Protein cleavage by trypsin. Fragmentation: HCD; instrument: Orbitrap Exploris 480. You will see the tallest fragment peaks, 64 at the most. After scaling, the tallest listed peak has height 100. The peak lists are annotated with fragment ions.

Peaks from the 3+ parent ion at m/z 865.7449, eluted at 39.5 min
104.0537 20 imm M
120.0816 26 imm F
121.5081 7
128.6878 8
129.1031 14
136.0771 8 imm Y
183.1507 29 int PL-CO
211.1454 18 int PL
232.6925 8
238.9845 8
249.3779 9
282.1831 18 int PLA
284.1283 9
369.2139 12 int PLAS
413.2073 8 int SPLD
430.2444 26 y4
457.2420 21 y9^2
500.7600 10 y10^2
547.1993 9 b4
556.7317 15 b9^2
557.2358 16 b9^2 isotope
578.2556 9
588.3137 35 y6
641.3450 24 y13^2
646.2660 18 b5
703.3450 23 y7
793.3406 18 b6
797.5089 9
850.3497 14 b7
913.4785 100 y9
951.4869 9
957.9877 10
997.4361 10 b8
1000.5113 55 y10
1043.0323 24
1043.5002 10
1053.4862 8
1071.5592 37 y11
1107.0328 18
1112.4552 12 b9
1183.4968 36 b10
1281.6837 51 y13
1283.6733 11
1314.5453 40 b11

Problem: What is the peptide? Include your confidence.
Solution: MYHDVFGFDAMPLASPLDSAPGTR 0.99

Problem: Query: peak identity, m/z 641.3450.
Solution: m/z 641.3450: y13^2, the last 13 residues (PLASPLDSAPGTR), charge 2+.

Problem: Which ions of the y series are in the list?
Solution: y4, y6, y7, y9, y10, y11 and y13.

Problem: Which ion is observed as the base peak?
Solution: m/z 913.4785 corresponds to y9, i.e. the last 9 residues (PLDSAPGTR), charge 1+.